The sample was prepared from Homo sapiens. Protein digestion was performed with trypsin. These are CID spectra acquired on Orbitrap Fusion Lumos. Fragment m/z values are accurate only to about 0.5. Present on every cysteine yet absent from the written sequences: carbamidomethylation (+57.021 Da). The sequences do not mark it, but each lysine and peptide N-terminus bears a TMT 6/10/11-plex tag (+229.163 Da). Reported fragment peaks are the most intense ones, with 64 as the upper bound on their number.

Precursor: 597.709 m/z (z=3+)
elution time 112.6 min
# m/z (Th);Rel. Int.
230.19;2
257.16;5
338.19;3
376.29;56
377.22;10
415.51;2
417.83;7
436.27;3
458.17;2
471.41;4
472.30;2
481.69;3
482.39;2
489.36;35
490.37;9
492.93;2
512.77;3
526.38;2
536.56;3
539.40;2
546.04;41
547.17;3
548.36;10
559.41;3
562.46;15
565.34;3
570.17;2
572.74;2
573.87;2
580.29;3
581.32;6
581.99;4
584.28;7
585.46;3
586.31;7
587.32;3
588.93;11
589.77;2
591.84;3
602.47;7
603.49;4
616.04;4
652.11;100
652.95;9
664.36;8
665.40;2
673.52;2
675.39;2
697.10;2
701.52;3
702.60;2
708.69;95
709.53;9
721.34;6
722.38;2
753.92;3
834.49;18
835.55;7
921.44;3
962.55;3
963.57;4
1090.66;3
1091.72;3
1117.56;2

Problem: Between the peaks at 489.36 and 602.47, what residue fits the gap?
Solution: Peak-to-peak difference 113.11; matches leucine or isoleucine (L/I), residue mass 113.08.

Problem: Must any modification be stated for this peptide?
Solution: Nope.

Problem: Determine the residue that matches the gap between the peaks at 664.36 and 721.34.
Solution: The residue mass of glycine (G) is 57.02, which matches the gap of 56.98.

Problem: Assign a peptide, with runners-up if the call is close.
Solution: TYAVGIQQVLLK (confidence 0.99)

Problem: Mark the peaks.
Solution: 376.29 (y1) | 377.22 (y1 iso1) | 417.83 (b6(2+)) | 489.36 (y2) | 490.37 (y2 iso1) | 546.04 (b8(2+)) | 565.34 (b3) | 602.47 (y3) | 652.11 (b10(2+)) | 664.36 (b4) | 665.40 (b4 iso1) | 701.52 (y4) | 702.60 (y4 iso1) | 708.69 (b11(2+)) | 721.34 (b5) | 722.38 (b5 iso1) | 834.49 (b6) | 835.55 (b6 iso1) | 962.55 (b7) | 1090.66 (b8)

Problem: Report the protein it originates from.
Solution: Importin-8 (IPO8, O15397), residues 296 to 307.

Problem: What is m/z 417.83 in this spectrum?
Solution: At m/z 417.83: b6(2+), corresponding to the first 6 residues (TYAVGI), charge 2+.